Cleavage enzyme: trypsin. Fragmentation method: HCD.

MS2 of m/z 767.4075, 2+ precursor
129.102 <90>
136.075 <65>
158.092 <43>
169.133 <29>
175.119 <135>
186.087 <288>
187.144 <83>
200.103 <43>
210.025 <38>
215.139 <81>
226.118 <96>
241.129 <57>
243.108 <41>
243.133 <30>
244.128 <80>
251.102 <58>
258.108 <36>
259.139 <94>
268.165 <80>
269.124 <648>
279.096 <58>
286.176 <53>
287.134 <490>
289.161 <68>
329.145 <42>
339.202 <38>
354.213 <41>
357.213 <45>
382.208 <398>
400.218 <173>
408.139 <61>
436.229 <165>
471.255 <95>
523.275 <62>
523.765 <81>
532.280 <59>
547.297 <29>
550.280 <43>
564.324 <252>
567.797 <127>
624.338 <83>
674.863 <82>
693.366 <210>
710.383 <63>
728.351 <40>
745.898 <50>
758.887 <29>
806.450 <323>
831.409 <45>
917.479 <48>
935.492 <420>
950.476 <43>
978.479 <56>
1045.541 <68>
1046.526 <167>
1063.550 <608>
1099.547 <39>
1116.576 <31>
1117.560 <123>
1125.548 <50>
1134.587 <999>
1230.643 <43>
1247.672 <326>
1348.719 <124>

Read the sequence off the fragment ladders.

With a charge of 2+, the precursor at m/z 767.4075 amounts to 1532.800 Da as a neutral molecule.

y series, C-terminal residue first, counted from water plus a proton (19.018):
y1 175.119: +156.101 = R
y2 289.161: +114.042 = N
y3 436.229: +147.068 = F
y4 564.324: +128.095 = K
y5 693.366: +129.042 = E
y6 806.450: +113.084 = L/I
y7 935.492: +129.042 = E
y8 1063.550: +128.058 = Q
y9 1134.587: +71.037 = A
y10 1247.672: +113.085 = L/I
y11 1348.719: +101.047 = T
Taking the last y ion from MH+ leaves 185.09 = tentatively A + N, or G + Q, order unknown

b series from the N-terminal end, starting value H+ (1.007):
b2 186.087: +185.080 = tentatively A + N, or G + Q, order unknown
b3 287.134: +101.047 = T
b4 400.218: +113.084 = L/I
b5 471.255: +71.037 = A
b7 728.351: +257.096 = tentatively C(+57.02) + P, or E + Q, order unknown

Putting the steps together: [gap 185.080]TLAQELEKFNR. This is not a full sequence. L = Leu or Ile.

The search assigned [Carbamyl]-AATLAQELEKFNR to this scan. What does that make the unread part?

185.080 = [Carbamyl]-AA (calculated 185.080)
Total: 1532.795 Da calculated, 1532.800 Da from the precursor.

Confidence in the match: 0.99
Fragment annotation:
158.09,a2
175.12,y1
186.09,b2
187.14,internal TL-CO
200.10,internal AQ
215.14,internal TL
243.13,internal EL
258.11,internal QE
259.14,a3
268.17,internal ATL-H2O
269.12,b3-H2O
286.18,internal ATL
287.13,b3
289.16,y2
329.15,internal AQE
357.21,internal ATLA
382.21,b4-H2O
400.22,b4
436.23,y3
471.26,b5
523.28,y8-H2O++
523.77,y8-NH3++
532.28,y8++
547.30,y4-NH3
564.32,y4
567.80,y9++
624.34,y10++
674.86,y11++
693.37,y5
710.38,y12++
728.35,b7
758.89,p-NH3++
806.45,y6
917.48,y7-H2O
935.49,y7
1045.54,y8-H2O
1046.53,y8-NH3
1063.55,y8
1116.58,y9-H2O
1117.56,y9-NH3
1134.59,y9
1230.64,y10-NH3
1247.67,y10
1348.72,y11